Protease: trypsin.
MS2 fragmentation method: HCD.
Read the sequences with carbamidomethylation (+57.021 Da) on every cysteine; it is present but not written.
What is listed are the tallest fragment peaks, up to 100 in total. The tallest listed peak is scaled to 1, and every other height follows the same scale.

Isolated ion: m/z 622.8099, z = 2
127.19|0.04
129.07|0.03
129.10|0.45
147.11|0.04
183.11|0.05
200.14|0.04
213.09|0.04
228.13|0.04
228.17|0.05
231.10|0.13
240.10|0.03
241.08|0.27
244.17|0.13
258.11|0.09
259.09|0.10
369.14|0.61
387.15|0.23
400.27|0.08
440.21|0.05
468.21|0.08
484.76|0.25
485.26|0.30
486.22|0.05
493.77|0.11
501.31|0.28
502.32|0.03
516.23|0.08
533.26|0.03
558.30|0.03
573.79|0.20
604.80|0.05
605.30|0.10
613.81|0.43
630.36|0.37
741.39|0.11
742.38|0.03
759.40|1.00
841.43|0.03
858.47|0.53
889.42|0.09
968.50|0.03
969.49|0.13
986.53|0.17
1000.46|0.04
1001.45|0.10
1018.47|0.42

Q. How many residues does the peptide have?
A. It has 10 residues.

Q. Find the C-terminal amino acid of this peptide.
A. It is lysine (K).

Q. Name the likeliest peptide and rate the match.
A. EEQVEETRPK 99%

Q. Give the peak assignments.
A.
* 129.10 = y1-H2O
* 147.11 = y1
* 200.14 = int(QV-CO)
* 228.13 = int(QV)
* 231.10 = a2
* 240.10 = int(EQ-H2O)
* 241.08 = b2-H2O
* 244.17 = y2
* 258.11 = int(EQ)
* 259.09 = b2
* 369.14 = b3-H2O
* 387.15 = b3
* 400.27 = y3
* 468.21 = b4-H2O
* 484.76 = y8-H2O(2+)
* 485.26 = y8-NH3(2+)
* 486.22 = b4
* 493.77 = y8(2+)
* 501.31 = y4
* 613.81 = precursor-H2O(2+)
* 630.36 = y5
* 741.39 = y6-H2O
* 742.38 = y6-NH3
* 759.40 = y6
* 858.47 = y7
* 969.49 = y8-NH3
* 986.53 = y8
* 1001.45 = b8

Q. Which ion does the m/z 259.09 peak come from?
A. The signal at m/z 259.09 corresponds to b2, namely the first 2 residues (EE), charge 1+.

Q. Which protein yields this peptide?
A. Failed axon connections-like (FAXC, A0A2B4RTU5), residues 298 to 307.